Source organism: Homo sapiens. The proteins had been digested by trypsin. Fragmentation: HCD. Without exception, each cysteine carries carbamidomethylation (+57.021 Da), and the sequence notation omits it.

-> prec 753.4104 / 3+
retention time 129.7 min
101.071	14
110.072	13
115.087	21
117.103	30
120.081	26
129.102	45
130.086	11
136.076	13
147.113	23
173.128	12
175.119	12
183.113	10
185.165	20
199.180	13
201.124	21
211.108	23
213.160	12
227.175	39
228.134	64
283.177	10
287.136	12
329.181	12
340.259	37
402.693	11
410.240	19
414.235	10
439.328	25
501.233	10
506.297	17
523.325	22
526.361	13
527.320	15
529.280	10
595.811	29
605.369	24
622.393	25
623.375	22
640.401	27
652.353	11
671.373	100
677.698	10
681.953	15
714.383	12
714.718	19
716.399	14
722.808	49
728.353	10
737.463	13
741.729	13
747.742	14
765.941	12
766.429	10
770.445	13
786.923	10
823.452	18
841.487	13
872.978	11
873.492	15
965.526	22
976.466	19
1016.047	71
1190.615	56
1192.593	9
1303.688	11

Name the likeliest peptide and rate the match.
VQTGQVDVKLPEGHVPEGAGLK
Reliability: very high

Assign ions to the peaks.
- y(1) +K, 147.113
- y(7), 671.373
- y(8) +V, 770.445
- y(12), 1190.615
- y(12)²⁺, 595.811
- y(13) +L, 1303.688
- y(13)²⁺, 652.353
- y(14)²⁺ +K, 716.399
- y(15)²⁺ +V, 765.941
- y(16)²⁺ +D, 823.452
- y(17)²⁺ +V, 872.978
- y(19)²⁺ +GQ, 965.526
- y(20)²⁺ +T, 1016.047
- y(20)³⁺, 677.698
- b(2) +VQ, 228.134
- b(3) +T, 329.181
- b(7), 728.353
- y(1)-H2O, 129.102
- y(1)-NH3, 130.086
- b(2)-NH3, 211.108
- parent-NH3³⁺, 747.742
- int QTG, 287.136
- imm(Q), 101.071
- imm(H), 110.072